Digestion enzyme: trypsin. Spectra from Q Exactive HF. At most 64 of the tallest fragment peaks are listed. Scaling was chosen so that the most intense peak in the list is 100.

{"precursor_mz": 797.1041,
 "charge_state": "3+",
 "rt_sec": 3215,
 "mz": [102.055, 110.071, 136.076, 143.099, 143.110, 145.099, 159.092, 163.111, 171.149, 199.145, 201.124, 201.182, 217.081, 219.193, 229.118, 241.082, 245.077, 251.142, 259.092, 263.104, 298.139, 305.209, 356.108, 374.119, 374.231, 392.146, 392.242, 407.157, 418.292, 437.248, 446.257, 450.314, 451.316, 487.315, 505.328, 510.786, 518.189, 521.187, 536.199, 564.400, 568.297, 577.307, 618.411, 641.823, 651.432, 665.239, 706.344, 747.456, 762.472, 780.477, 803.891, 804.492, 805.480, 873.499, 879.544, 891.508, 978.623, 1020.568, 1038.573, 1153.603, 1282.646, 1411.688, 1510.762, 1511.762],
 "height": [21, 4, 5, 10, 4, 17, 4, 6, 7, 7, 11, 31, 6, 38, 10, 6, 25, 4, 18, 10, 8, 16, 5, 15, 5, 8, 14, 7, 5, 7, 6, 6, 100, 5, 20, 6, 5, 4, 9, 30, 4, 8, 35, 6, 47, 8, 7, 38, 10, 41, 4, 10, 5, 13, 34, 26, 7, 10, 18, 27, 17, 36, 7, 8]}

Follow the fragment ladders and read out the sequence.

Converting the precursor at m/z 797.1041 (3+) to neutral mass gives 2388.290 Da.

The y ions, taken from the C-terminus, build up from water plus a proton (19.018):
y1 451.316: +432.298 = K(+304.21)
y2 564.400: +113.084 = L/I
y3 651.432: +87.032 = S
y4 780.477: +129.045 = E
y5 879.544: +99.067 = V
Delta (MH+ - last y): 1509.75 = a stretch of undetermined residues

Starting from a proton (1.007), the b series reads from the N-terminus:
b1 392.242: +391.235 = S with the terminal +304.21
b2 505.328: +113.086 = L/I
b3 618.411: +113.083 = L/I
b4 747.456: +129.045 = E
b6 891.508: +144.052 = a gap consistent with G + S
b7 1038.573: +147.065 = F
b8 1153.603: +115.030 = D
b9 1282.646: +129.043 = E
b10 1411.688: +129.042 = E
b11 1510.762: +99.074 = V

Reading, N- to C-terminus: [+304.2054]-SLLE(144.052 Da)FDEEVVESLK[+304.2054] (unresolved stretches are given as masses). Leu and Ile weigh the same, so both are written L.

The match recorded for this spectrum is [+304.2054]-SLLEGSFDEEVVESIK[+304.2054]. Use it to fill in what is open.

144.052: GS, 144.053 by calculation
The peptide's calculated mass is 2388.289 Da.

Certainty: 99%
Explained peaks: immonium E at 102.055, internal VV-CO at 171.149, internal VV at 199.145, internal SI at 201.124, internal ES at 217.081, internal EV at 229.118, internal EE-H2O at 241.082, internal DE at 245.077, internal EE at 259.092, internal FD at 263.104, internal DEE-H2O at 356.108, internal DEE at 374.119, internal FDE at 392.146, b1 at 392.242, internal GSFD at 407.157, y1 at 451.316, b2-H2O at 487.315, b2 at 505.328, internal FDEE at 521.187, y2 at 564.400, b3 at 618.411, y3 at 651.432, b4 at 747.456, y4-H2O at 762.472, y4 at 780.477, b6-H2O at 873.499, y5 at 879.544, b6 at 891.508, b7-H2O at 1020.568, b7 at 1038.573, b8 at 1153.603, b9 at 1282.646, b10 at 1411.688, b11 at 1510.762, b11+i at 1511.762